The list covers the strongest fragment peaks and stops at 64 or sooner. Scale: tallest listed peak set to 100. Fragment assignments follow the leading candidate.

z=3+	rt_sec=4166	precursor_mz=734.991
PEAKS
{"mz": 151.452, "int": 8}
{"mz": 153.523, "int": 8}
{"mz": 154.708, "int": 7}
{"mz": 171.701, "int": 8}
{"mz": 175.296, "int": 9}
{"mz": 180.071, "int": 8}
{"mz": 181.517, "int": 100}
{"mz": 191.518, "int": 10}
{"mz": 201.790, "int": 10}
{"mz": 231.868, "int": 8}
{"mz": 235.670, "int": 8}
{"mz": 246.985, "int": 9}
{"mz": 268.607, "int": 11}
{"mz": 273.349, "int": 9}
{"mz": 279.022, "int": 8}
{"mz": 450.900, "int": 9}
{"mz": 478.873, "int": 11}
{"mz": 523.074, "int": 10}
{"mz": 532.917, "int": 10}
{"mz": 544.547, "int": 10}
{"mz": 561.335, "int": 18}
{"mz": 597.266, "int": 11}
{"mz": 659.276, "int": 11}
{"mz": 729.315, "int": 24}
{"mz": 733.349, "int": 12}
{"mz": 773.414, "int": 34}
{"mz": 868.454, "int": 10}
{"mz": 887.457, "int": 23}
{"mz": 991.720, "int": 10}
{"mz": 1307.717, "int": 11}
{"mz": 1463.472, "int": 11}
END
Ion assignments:
m/z 561.34: y5
m/z 597.27: y10-NH3 2+
m/z 729.32: parent-NH3 3+
m/z 773.41: y7
m/z 887.46: y8
Sequence: AEAC[Carbamidomethyl]DWFLYC[Carbamidomethyl]NPDLTTAR 60%; alternatively none of these 40%

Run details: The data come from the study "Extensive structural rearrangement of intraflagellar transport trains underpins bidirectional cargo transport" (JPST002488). The sample is from Chlamydomonas reinhardtii. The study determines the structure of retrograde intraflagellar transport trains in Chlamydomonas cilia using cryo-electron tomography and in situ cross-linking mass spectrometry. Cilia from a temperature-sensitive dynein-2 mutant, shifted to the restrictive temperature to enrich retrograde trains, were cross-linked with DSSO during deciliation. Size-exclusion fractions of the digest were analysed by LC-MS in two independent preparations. Sample details: strain: CC-4422 (dhc1b-3, mt+); genotype: dhc1b-3 temperature-sensitive dynein-2 heavy chain mutant; material: cilia; treatment: 34 °C for 10 hours, in situ DSSO cross-linking; medium: Tris-acetate-phosphate (TAP); extract: DSSO cross-linked peptides, size exclusion chromatography fraction; fraction: SEC C4. Digestion of the proteins employed trypsin. Measurements were performed with Orbitrap Eclipse as the instrument.